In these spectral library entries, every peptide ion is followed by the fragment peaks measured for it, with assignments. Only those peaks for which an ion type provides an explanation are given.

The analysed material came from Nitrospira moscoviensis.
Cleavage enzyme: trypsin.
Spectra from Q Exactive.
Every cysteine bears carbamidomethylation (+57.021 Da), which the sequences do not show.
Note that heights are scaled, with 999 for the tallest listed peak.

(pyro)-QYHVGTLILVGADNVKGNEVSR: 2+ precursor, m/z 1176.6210
```text
175.119 -> 52 [y1];
262.152 -> 61 [y2];
361.223 -> 46 [y3];
384.168 -> 192 [a3];
412.162 -> 999 [b3];
483.235 -> 186 [a4];
490.264 -> 35 [y4];
511.231 -> 395 [b4];
568.252 -> 252 [b5];
651.290 -> 427 [b6-H2O];
661.325 -> 147 [y6];
669.301 -> 257 [b6];
754.389 -> 97 [a7];
764.374 -> 261 [b7-H2O];
782.384 -> 286 [b7];
789.422 -> 117 [y7];
867.470 -> 65 [a8];
888.486 -> 35 [y8];
895.470 -> 361 [b8];
985.509 -> 33 [y9-NH3];
1002.538 -> 293 [y9];
1008.551 -> 186 [b9];
1107.625 -> 60 [b10];
1117.558 -> 78 [y10];
1188.595 -> 73 [y11];
1228.590 -> 47 [y12-NH3];
1245.623 -> 609 [y12];
1344.694 -> 380 [y13];
1440.733 -> 54 [y14-NH3];
1457.769 -> 452 [y14];
1570.852 -> 243 [y15];
1683.939 -> 140 [y16];
1784.974 -> 69 [y17];
1842.006 -> 234 [y18];
1941.092 -> 39 [y19]
```
Confidence in the match: very high